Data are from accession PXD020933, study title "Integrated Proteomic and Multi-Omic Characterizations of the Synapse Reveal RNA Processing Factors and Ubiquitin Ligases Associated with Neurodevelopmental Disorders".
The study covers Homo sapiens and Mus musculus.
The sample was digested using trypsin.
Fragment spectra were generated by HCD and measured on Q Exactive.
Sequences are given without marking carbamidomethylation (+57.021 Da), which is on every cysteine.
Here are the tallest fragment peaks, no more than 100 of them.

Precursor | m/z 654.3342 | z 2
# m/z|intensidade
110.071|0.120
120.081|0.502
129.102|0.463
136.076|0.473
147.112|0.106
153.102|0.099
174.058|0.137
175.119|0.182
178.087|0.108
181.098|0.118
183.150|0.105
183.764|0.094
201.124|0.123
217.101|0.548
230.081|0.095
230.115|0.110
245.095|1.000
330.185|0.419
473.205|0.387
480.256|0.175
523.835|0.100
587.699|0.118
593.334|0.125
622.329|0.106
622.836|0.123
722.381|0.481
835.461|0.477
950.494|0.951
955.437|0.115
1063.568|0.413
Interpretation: [Delta:H(2)C(2)]-M[Oxidation]ALDIEIAAYR [0.90]
Precursor mass error: -4.0 ppm; Matched intensity: 70%; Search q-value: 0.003; Measured neutral mass: 1306.654 Da
What each peak is: immonium Y (136.076); b1 (174.058); y1 (175.119); b2-CH4SO (181.098); a2 (217.101); b2 (245.095); a3 (330.185); b4 (473.205); y4 (480.256); y5 (593.334); y6 (722.381); y7 (835.461); y8 (950.494); y9 (1063.568)